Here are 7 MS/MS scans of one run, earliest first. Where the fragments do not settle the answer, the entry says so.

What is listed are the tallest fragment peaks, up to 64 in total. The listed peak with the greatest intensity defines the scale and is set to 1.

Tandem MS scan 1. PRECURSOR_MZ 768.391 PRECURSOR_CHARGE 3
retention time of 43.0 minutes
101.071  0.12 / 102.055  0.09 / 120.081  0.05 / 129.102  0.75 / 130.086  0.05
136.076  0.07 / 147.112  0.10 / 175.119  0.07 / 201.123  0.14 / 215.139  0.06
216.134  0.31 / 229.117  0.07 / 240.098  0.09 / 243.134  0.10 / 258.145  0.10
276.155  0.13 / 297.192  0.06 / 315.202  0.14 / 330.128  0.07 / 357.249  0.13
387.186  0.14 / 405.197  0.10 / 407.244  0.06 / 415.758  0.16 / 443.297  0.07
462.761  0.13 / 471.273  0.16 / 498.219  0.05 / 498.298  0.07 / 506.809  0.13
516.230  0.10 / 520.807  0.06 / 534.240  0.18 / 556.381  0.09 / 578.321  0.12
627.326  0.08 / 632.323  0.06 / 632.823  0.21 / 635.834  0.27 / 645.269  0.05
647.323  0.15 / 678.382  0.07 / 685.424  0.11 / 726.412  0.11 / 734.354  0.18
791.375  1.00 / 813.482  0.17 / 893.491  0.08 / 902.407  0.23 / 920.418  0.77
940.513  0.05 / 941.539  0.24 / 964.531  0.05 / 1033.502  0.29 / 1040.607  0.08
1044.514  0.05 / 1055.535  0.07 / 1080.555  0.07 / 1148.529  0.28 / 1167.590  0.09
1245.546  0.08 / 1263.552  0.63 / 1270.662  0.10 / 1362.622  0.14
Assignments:
147.112,y1 +K
276.155,y2 +E
405.197,y3 +Q(+0.98)
534.240,y4 +E
647.323,y5 +L
734.354,y6 +S
791.375,y7 +G
920.418,y8 +E
1033.502,y9 +L
1148.529,y10 +D
1263.552,y11 +D
1362.622,y12 +V
1044.514,y18++
216.134,b2 +SK
315.202,b3 +V
443.297,b4 +K
556.381,b5 +L
685.424,b6 +E
813.482,b7 +Q
407.244,b7++
941.539,b8 +Q
471.273,b8++
1040.607,b9 +V
520.807,b9++
578.321,b10++ +D
1270.662,b11 +D
635.834,b11++
129.102,y1-H2O
130.086,y1-NH3
258.145,y2-H2O
387.186,y3-H2O
516.230,y4-H2O
902.407,y8-H2O
1245.546,y11-H2O
297.192,b3-H2O
462.761,b8-NH3++
627.326,b11-NH3++
201.123,internal-SL
215.139,internal-LE-CO
229.117,internal-DL
243.134,internal-LE
330.128,internal-VDD
101.071,immonium Q
102.055,immonium E
First choice: SKVKLEQQVDDLEGSLEQ(+0.98)EK, probability 99%
PTMs: deamidation on Q18
Matched intensity: 83%
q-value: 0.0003

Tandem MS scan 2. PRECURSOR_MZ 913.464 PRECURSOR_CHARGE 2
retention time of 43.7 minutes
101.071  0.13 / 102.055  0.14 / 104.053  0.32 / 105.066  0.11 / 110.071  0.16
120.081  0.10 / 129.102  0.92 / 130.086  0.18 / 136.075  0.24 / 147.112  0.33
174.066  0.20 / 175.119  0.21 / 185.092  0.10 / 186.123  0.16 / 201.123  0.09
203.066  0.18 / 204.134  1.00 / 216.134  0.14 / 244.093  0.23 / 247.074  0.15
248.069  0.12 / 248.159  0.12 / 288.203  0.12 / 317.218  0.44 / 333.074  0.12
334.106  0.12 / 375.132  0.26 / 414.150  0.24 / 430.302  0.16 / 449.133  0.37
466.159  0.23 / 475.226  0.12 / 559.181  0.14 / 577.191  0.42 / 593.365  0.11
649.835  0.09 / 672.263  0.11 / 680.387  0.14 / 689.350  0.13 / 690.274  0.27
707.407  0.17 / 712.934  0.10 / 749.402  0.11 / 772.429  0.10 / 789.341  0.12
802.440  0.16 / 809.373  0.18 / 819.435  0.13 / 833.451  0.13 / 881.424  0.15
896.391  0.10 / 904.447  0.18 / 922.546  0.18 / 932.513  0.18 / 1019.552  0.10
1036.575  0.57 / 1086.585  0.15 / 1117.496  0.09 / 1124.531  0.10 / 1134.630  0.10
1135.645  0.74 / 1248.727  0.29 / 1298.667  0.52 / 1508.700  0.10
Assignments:
147.112,y1 +K
204.134,y2 +G
317.218,y3 +I
430.302,y4 +L
593.365,y5 +Y
707.407,y6 +N
1036.575,y9 +NSK
1135.645,y10 +V
1248.727,y11 +I
203.066,b2 +SD
334.106,b3 +M
449.133,b4 +D
577.191,b5 +Q
690.274,b6 +I
789.341,b7 +V
1508.700,b13
129.102,y1-H2O
130.086,y1-NH3
186.123,y2-H2O
1019.552,y9-NH3
680.387,y12-NH3++
559.181,b5-H2O
672.263,b6-H2O
904.447,p-NH3++
216.134,internal-SK
244.093,internal-DQ
247.074,internal-DM
375.132,internal-MDQ
101.071,immonium Q
104.053,immonium M
136.075,immonium Y
First choice: SDMDQIVNSKNYLIGK as its M+1 isotope, probability 99%
PTMs: none
Matched intensity: 64%
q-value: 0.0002

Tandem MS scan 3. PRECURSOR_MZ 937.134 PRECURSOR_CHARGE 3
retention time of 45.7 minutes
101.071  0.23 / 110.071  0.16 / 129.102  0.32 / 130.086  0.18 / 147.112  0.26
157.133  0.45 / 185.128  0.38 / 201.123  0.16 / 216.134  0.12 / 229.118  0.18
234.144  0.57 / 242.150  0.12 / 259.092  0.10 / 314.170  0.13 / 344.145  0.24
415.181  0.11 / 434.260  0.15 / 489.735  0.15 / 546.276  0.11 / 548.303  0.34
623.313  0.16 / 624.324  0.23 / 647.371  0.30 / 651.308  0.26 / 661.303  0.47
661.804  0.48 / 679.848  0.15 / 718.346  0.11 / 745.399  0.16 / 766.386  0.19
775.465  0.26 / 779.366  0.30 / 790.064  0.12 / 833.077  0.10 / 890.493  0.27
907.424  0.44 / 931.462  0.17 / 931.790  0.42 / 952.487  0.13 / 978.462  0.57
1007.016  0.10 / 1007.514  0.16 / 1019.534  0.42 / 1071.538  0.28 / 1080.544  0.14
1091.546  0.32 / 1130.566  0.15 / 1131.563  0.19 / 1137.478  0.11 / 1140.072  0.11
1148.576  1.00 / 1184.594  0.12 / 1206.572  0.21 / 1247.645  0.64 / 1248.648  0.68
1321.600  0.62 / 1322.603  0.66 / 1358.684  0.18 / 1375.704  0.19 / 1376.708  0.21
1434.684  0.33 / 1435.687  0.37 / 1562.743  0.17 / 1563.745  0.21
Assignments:
147.112,y1 +K
234.144,y2 +S
434.260,y4 +SL
548.303,y5 +N
647.371,y6 +V
775.465,y7 +K
890.493,y8 +D
1019.534,y9 +E
1148.576,y10 +E
1247.645,y11 +V
624.324,y11++
1375.704,y12 +Q
185.128,b2 +AL
314.170,b3 +Q(+0.98)
651.308,b6 +EAH
779.366,b7 +Q
907.424,b8 +Q
978.462,b9 +A
489.735,b9++
1091.546,b10 +L
546.276,b10++
1206.572,b11 +D
1321.600,b12 +D
661.303,b12++
1434.684,b13 +L
1562.743,b14 +Q
129.102,y1-H2O
130.086,y1-NH3
216.134,y2-H2O
1130.566,y10-H2O
1358.684,y12-NH3
679.848,y12-NH3++
1007.016,y18-H2O++
1071.538,y19-NH3++
157.133,a2
623.313,a6
931.462,p-NH3+++
201.123,internal-SL
229.118,internal-LD
242.150,internal-LQ
259.092,internal-Q(+0.98)E
344.145,internal-LDD
415.181,internal-ALDD
101.071,immonium Q
110.071,immonium H
661.804,b12++ isotope
931.790,p-NH3+++ isotope
1007.514,y18-H2O++ isotope
1131.563,y10-H2O isotope
1248.648,y11 isotope
1322.603,b12 isotope
1376.708,y12 isotope
1435.687,b13 isotope
1563.745,b14 isotope
First choice: ALQ(+0.98)EAHQQALDDLQVEEDKVNSLSK, probability 98%
PTMs: deamidation on Q3
Matched intensity: 93%
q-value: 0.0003

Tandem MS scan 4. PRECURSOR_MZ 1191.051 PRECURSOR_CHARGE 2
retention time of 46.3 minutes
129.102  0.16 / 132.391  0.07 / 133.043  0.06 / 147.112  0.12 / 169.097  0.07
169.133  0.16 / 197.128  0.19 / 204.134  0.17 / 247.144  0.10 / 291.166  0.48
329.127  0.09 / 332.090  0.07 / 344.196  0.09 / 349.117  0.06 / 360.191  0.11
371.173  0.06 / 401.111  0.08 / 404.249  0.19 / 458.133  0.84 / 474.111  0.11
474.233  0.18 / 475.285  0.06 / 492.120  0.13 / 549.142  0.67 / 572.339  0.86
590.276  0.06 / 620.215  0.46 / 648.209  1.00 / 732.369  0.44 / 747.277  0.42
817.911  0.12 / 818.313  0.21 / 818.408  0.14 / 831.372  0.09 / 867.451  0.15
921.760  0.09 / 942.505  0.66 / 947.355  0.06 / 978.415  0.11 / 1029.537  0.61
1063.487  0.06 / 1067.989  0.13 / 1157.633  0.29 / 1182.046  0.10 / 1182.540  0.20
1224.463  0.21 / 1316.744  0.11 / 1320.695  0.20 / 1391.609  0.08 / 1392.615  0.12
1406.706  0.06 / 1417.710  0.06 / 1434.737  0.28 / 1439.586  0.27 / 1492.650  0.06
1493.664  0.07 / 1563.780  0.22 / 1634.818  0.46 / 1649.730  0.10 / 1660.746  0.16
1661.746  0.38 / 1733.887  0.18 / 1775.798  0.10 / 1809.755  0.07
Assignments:
147.112,y1 +K
204.134,y2 +G
291.166,y3 +S
404.249,y4 +L
475.285,y5 +A
572.339,y6 +P
732.369,y7 +C(+57.02)
942.505,y9 +PI
1029.537,y10 +S
1157.633,y11 +K
1320.695,y12 +Y
1434.737,y13 +N
1563.780,y14 +E
1634.818,y15 +A
817.911,y15++
1733.887,y16 +V
867.451,y16++
332.090,b3 +C(+39.99)TS
492.120,b4 +C(+57.02)
549.142,b5 +G
648.209,b6 +V
747.277,b7 +V
818.313,b8 +A
947.355,b9 +E
1224.463,b11 +NY
1439.586,b13 +KS
1649.730,b15 +PI
1809.755,b16 +C(+57.02)
129.102,y1-H2O
1417.710,y13-NH3
474.111,b4-H2O
620.215,a6
1182.046,p-H2O++
1182.540,p-NH3++
169.097,internal-PA
329.127,internal-C(+57.02)PA
349.117,internal-TSC(+57.02)
371.173,internal-PIC(+57.02)
133.043,immonium C(cam)
818.408,y15++ isotope
First choice: C(+39.99)TSC(+57.02)GVVAENYKSPIC(+57.02)PALSGK, probability 70%

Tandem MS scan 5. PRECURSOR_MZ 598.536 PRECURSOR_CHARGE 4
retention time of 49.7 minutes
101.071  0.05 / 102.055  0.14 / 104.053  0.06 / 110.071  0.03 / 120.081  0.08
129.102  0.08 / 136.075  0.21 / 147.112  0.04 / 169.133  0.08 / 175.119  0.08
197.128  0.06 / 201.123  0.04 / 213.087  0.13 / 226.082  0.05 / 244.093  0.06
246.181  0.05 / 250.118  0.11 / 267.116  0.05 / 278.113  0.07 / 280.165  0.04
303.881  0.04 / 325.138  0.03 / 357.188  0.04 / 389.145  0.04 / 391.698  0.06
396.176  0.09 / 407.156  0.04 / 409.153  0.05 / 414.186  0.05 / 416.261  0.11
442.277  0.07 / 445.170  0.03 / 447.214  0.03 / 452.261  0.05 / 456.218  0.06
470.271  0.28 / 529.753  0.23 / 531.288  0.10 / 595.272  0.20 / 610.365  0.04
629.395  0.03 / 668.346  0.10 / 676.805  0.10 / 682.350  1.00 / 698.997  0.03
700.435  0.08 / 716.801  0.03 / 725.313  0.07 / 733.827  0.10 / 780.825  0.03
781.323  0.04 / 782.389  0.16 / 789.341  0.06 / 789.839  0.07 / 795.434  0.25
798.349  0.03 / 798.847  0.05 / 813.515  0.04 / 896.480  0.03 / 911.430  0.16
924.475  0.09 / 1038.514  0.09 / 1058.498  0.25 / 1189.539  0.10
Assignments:
175.119,y1 +R
416.261,y3 +QL
531.288,y4 +D
668.346,y5 +H
782.389,y6 +N
391.698,y6++
911.430,y7 +E
456.218,y7++
1058.498,y8 +F
529.753,y8++
1189.539,y9 +M
595.272,y9++
676.805,y10++ +Y
733.827,y11++ +N
798.349,y12++ +E
357.188,b3 +ERA
470.271,b4 +L
682.350,b6 +PD
795.434,b7 +I
924.475,b8 +E
1038.514,b9 +N
447.214,y7-H2O++
725.313,y11-NH3++
789.341,y12-H2O++
789.839,y12-NH3++
452.261,b4-H2O
102.055,a1
442.277,a4
896.480,a8
213.087,internal-PD
226.082,internal-EN-H2O
244.093,internal-EN
250.118,internal-NY-CO
278.113,internal-NY
389.145,internal-ENY-H2O
407.156,internal-ENY
409.153,internal-NYM
101.071,immonium Q
104.053,immonium M
110.071,immonium H
120.081,immonium F
136.075,immonium Y
798.847,y12++ isotope
First choice: ERALPDIENYMFENHDQLR as its M+1 isotope, probability 99%
PTMs: none
Matched intensity: 83%
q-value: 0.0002

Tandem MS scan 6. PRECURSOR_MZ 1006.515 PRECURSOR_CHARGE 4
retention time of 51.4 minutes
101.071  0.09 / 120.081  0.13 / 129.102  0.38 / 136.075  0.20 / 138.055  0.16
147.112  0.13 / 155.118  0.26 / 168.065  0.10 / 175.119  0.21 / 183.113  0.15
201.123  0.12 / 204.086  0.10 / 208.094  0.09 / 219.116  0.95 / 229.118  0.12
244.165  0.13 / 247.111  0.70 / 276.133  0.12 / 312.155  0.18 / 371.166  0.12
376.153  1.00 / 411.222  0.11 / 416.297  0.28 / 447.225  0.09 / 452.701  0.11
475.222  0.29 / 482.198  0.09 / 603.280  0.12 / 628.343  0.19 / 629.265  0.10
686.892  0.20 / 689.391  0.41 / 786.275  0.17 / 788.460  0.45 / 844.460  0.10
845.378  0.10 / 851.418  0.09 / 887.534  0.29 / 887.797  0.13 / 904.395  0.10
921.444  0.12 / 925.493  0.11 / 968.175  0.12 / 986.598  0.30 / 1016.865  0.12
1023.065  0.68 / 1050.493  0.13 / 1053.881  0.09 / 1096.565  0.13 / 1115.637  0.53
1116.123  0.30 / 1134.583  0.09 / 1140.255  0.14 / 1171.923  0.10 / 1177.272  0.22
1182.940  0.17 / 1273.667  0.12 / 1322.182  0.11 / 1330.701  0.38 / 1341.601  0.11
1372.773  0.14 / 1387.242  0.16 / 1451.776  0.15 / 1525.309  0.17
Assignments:
175.119,y1 +R
416.297,y3 +KL
689.391,y6 +GTD
788.460,y7 +V
887.534,y8 +V
986.598,y9 +V
1115.637,y10 +E
1372.773,y12 +EK
686.892,y12++
844.460,y15++ +TVD
1023.065,y18++ +PLF
1273.667,y23++
1330.701,y24++ +N
1387.242,y25++ +I
1016.865,y27+++ +FQ
1140.255,y30+++ +NQQ
1182.940,y31+++ +Q
247.111,b2 +M(+15.99)V
376.153,b3 +E
475.222,b4 +V
603.280,b5 +Q
845.378,b7 +NQ
1322.182,y24-NH3++
183.113,b2-CH4SO
312.155,b3-CH4SO
411.222,b4-CH4SO
219.116,a2
447.225,a4
201.123,internal-TV
229.118,internal-VE
276.133,internal-QF
371.166,internal-QNQ
101.071,immonium Q
120.081,immonium F
First choice: M(+15.99)VEVQNQQFQINSNDGKPLFTVDEKEVVVGTDKLR as its M+2 isotope, probability 98%
PTMs: oxidation on M1
Matched intensity: 68%
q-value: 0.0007

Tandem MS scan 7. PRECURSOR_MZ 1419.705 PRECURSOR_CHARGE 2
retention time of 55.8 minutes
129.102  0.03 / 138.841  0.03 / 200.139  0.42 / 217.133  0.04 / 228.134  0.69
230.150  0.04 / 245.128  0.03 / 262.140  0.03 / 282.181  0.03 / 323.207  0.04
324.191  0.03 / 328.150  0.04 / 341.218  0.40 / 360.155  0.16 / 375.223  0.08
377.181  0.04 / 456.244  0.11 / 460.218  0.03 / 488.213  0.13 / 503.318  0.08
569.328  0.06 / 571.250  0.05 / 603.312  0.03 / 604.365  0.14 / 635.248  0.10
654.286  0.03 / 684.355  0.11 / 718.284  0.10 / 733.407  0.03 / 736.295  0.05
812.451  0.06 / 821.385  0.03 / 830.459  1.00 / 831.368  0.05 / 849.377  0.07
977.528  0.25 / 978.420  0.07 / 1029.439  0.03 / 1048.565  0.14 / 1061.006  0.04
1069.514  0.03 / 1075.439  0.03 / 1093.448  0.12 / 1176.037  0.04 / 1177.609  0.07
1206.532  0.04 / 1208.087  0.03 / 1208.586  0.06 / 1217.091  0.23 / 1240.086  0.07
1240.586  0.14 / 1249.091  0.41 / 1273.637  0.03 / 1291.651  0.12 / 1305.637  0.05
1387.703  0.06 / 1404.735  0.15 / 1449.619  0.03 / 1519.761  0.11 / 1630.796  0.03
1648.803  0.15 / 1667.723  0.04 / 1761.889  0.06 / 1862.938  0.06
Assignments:
262.140,y2 +DK
375.223,y3 +L
503.318,y4 +K
604.365,y5 +T
733.407,y6 +E
830.459,y7 +P
977.528,y8 +F
1048.565,y9 +A
1177.609,y10 +E
1291.651,y11 +N
1404.735,y12 +L
1519.761,y13 +D
1648.803,y14 +E
1761.889,y15 +I
1862.938,y16 +T
1069.514,y18++ +QM(+15.99)
1249.091,y21++ +PFD
1305.637,y22++ +I
228.134,b2 +NL
341.218,b3 +I
129.102,y1-H2O
812.451,y7-H2O
1273.637,y11-H2O
1387.703,y12-NH3
1630.796,y14-H2O
1061.006,y18-NH3++
1217.091,y21-CH4SO++
1240.086,y21-H2O++
1240.586,y21-NH3++
323.207,b3-H2O
324.191,b3-NH3
200.139,a2
217.133,internal-PF-CO
230.150,internal-TK
245.128,internal-PF
328.150,internal-PET
360.155,internal-PFD
456.244,internal-PETK
488.213,internal-PFDQ
569.328,internal-PETKL
635.248,internal-PFDQM(+15.99)
684.355,internal-PETKLD
736.295,internal-PFDQM(+15.99)T
First choice: NLIPFDQM(+15.99)TIEDLNEAFPETKLDK as its M+1 isotope, probability 99%
PTMs: oxidation on M8
Matched intensity: 86%
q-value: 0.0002

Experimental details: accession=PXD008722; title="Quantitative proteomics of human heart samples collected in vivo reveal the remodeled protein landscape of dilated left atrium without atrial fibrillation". Biological source: Homo sapiens. Deep label-free proteomics of cardiac biopsies taken during mitral valve surgery from patients with mitral valve regurgitation and dilated left atrium but no atrial fibrillation, comparing right atrium, left atrium and left ventricle. These runs cover only right atrial biopsies from three individuals, each pre-fractionated into 12 high-pH fractions. The sample: material: right atrium biopsy; clinical group: mitral valve regurgitation; fraction: 11. enzyme=trypsin. Setup: Q Exactive, HCD.